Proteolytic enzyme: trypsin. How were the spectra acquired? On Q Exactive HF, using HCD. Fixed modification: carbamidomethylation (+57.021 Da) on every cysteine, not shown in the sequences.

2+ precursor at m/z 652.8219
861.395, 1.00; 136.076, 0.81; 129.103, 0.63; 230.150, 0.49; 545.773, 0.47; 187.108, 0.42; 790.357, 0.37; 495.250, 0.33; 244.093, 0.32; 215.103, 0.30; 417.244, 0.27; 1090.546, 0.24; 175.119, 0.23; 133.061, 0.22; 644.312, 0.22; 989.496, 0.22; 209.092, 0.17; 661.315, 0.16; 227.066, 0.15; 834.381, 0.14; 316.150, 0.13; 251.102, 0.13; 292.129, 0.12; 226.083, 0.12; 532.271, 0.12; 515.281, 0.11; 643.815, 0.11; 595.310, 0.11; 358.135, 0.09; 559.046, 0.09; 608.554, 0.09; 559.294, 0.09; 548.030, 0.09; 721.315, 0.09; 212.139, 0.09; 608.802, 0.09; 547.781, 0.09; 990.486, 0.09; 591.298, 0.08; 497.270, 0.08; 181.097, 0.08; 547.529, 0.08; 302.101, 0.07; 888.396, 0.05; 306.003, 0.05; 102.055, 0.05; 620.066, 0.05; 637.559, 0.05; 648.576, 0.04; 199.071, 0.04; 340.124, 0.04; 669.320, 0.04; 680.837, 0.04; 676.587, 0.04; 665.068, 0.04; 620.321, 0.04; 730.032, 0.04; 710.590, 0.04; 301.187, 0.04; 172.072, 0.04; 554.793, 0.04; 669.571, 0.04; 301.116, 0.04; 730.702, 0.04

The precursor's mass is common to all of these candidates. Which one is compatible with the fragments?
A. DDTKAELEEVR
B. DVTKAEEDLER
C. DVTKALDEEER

It is B, DVTKAEEDLER. Ion matches (b and y): 3 for A, 15 for B and 11 for C.

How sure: 0.99
Ions assigned:
y(1)	175.119
y(3)	417.244
y(4)	532.271
y(5)	661.315
y(6)	790.357
y(7)	861.395
y(8)	989.496
y(8)(2+)	495.250
y(9)	1090.546
y(9)(2+)	545.773
y(10)(2+)	595.310
b(2)	215.103
b(3)	316.150
b(5)	515.281
b(8)	888.396
b(5)-H2O	497.270
a(2)	187.108
p-H2O(2+)	643.815
p-NH3(2+)	644.312
internal TK-H2O	212.139
internal TK	230.150
internal TKA	301.187
immonium E	102.055